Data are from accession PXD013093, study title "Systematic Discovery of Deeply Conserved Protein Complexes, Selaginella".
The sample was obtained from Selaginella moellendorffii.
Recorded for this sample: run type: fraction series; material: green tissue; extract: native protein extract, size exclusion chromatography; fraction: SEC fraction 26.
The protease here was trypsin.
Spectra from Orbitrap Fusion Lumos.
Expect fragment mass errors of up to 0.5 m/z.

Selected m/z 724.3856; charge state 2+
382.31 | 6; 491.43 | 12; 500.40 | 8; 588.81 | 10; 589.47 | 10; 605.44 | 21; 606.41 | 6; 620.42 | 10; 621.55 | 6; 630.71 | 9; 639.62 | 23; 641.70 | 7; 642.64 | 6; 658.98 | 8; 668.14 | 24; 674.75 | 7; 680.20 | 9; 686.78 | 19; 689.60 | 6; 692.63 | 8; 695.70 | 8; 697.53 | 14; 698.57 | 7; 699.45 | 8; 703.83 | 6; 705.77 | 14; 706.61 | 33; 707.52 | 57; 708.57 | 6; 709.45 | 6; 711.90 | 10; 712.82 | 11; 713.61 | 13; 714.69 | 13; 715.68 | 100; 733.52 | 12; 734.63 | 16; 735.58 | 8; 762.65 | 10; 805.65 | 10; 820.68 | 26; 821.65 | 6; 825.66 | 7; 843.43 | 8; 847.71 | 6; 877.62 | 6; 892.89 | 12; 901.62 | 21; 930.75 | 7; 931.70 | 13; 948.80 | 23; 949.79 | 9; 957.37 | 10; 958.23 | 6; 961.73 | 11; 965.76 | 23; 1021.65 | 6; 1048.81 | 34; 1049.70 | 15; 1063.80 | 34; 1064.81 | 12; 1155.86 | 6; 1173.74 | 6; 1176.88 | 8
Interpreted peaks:
  715.68 parent-H2O^2
  707.52 y6
  1063.80 y9
  820.68 y7
  668.14 y12^2
  639.62 y11^2
  948.80 y8
  931.70 y8-NH3
  491.43 y4
  1064.81 y9 M+1
  620.42 y5
  949.79 y8 M+1
  1176.88 y10
  500.40 b5
  930.75 y8-H2O
  1173.74 b11
  689.60 y6-H2O
  1155.86 b11-H2O
  821.65 y7 M+1
  708.57 y6 M+1
Peptide: LGTLDQISESEKK, 99%
Elemental formula: C61H106N16O24; Error: +0.0 ppm; Bonds covered: 10 of 12; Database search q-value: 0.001; Precursor neutral mass: 1446.757 Da; Residues whose order the peaks leave open: S10-E11